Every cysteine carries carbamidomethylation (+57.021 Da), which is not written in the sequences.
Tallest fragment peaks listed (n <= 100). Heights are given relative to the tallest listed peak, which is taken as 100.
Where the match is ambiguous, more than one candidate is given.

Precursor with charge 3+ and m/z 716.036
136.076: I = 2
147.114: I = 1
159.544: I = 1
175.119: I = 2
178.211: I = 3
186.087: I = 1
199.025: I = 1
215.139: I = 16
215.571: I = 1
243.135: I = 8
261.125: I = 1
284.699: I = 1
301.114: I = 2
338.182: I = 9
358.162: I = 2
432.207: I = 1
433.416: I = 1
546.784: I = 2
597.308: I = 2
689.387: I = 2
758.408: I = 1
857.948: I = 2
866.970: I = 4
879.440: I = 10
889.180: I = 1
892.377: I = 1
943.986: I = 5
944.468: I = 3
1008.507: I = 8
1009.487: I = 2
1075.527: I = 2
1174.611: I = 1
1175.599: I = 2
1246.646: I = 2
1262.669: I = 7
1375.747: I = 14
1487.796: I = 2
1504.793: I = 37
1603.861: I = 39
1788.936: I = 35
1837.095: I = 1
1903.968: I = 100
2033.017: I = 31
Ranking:
#1 LEDGQVELAVGRPPFAEYR (very strong, 99%)
PTMs: none
Calculated monoisotopic mass: 2145.0855 Da
Matched intensity: 91%
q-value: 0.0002
Neutral mass: 2145.086 Da
Stretches of unproven order: G4-Q5, A9-V10, G11-R12, P13-E17
Annotation: 136.076 immonium Y, 175.119 y(1), 186.087 internal-GQ, 215.139 a(2), 243.135 b(2), 261.125 y(4)-NH3^2, 301.114 internal-DGQ, 338.182 y(2), 358.162 b(3), 546.784 y(9)^2, 857.948 y(15)-NH3^2, 879.440 y(7), 943.986 y(17)-NH3^2, 1008.507 y(18)-NH3^2, 1075.527 y(9)-NH3, 1174.611 y(10)-NH3, 1262.669 y(11), 1375.747 y(12), 1504.793 y(13), 1603.861 y(14), 1788.936 y(16), 1903.968 y(17), 2033.017 y(18)

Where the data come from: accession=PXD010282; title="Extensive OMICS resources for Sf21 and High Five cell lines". Species listed for the study: Spodoptera frugiperda and Trichoplusia ni. Experimental condition: strain: High Five; material: cells; extract: tryptic peptides, high pH reversed-phase prefractionated; method: MaxQuant Andromeda peak list, HCD FTMS. Digestion of the proteins employed trypsin. Fragment peaks have been charge-reduced to 1+ wherever their charge could be determined.